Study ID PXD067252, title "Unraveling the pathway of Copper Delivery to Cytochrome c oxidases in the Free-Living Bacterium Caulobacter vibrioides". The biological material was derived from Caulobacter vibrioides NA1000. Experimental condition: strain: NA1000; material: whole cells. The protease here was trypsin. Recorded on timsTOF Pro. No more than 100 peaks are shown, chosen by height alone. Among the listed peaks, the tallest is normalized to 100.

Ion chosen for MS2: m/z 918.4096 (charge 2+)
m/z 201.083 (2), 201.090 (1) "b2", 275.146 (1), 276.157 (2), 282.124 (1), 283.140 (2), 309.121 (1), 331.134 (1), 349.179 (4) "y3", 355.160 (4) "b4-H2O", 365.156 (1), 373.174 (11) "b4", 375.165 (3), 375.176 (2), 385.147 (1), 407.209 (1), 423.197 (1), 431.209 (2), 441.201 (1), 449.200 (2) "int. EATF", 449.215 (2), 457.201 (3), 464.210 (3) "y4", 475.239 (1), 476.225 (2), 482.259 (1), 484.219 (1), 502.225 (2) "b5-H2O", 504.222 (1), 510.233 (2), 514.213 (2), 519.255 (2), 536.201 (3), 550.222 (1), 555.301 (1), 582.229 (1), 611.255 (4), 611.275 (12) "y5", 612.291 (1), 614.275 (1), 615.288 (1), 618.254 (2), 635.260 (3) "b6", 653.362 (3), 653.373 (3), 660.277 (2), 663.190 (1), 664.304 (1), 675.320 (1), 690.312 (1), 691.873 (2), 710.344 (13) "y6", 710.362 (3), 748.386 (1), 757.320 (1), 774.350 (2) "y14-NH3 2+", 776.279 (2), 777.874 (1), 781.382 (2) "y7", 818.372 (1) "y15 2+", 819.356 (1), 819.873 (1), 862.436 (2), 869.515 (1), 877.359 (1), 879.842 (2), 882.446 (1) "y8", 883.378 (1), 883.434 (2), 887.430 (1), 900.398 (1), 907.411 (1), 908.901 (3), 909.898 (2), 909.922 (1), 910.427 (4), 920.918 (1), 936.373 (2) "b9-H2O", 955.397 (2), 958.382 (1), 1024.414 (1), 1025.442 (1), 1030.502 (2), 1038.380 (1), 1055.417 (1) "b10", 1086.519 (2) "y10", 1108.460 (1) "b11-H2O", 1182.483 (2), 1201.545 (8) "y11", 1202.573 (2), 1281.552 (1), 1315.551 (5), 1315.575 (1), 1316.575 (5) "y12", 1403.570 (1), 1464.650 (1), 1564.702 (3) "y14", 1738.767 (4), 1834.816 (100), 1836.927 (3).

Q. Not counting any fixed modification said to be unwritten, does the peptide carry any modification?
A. Reportable modification: yes; deamidation on N7.

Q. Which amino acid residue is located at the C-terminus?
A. The residue is arginine (R).

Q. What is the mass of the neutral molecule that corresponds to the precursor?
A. The m/z less the proton mass (1.00728), all multiplied by 2, is 1834.805 Da.

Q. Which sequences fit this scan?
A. {"AEATFDN[+0.9840]GFTAVFDSSR": 0.99}

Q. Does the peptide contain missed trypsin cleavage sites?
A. Zero missed sites.

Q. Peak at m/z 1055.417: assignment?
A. m/z 1055.417 = b10; the first 10 residues (AEATFDNGFT), charge 1+.

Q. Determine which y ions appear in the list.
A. y3, y4, y5, y6, y7, y8, y10, y11, y12, y14 and y15.

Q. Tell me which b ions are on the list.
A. b2, b4, b6 and b10.